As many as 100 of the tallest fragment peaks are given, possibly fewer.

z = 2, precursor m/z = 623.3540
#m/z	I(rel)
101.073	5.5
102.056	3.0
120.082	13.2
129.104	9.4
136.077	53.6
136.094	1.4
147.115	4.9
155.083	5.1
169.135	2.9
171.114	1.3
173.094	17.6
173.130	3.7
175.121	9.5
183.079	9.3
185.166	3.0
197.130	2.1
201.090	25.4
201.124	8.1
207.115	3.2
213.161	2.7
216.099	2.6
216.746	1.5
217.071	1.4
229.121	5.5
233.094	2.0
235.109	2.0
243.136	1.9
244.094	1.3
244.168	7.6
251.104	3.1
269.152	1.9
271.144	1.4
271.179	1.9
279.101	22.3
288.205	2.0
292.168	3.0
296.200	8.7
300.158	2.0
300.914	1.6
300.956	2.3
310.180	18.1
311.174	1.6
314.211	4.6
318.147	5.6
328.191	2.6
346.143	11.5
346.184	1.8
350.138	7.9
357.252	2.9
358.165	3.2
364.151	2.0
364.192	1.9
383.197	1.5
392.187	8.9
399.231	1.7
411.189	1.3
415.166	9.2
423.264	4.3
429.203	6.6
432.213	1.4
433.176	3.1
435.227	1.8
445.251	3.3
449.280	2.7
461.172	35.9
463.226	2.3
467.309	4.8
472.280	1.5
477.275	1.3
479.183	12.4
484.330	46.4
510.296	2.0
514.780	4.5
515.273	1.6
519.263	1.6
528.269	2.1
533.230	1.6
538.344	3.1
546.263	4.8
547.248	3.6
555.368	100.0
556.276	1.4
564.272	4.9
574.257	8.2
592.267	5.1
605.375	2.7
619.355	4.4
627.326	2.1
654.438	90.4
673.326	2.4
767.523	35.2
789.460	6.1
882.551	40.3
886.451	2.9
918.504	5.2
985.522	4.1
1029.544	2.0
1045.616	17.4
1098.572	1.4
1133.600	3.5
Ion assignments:
mz,ion
175.121,y(1) +R
288.205,y(2) +L
484.330,y(4) +PV
555.368,y(5) +A
654.438,y(6) +V
767.523,y(7) +L
882.551,y(8) +D
1045.616,y(9) +Y
201.090,b(2) +EA
364.151,b(3) +Y
479.183,b(4) +D
592.267,b(5) +L
271.179,y(2)-NH3
538.344,y(5)-NH3
183.079,b(2)-H2O
346.143,b(3)-H2O
461.172,b(4)-H2O
574.257,b(5)-H2O
673.326,b(6)-H2O
102.056,a(1)
173.094,a(2)
564.272,a(5)
169.135,int(PV-CO)
171.114,int(VA)
185.166,int(LV-CO)
197.130,int(PV)
207.115,int(AY-CO)
213.161,int(LV)
229.121,int(DL)
235.109,int(AY)
251.104,int(YD-CO)
279.101,int(YD)
328.191,int(DLV)
350.138,int(AYD)
392.187,int(YDL)
399.231,int(DLVA)
463.226,int(AYDL)
136.077,imm Y
Top hit: EAYDLVAPVLR [99%]
Elemental formula: C57H92N14O17 | Calculated monoisotopic mass: 1244.6765 Da | Precursor mass error: +13.6 ppm | Matched intensity: 73% | Bond coverage: 8 of 10 | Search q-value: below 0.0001 | Neutral mass: 1244.693 Da | Residues the ladder does not order: E1-A2, P8-V9
Likely co-fragmented peptide: LSQEGLFDLPK, charge 2, m/z 623.84; its peaks: y(1) 147.115, b(2) 201.124, y(2) 244.168, y(3) 357.252, y(4) 472.280, y(5) 619.355, y(7) 789.460, y(8) 918.504, y(10) 1133.600

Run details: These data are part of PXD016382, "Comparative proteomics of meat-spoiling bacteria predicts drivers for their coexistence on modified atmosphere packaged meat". Conditions of this sample: material: bacterial cells; medium: meat simulation medium; time: exponential growth phase. Peptides were generated by digestion with trypsin. Which instrument and fragmentation? Q Exactive HF-X and HCD.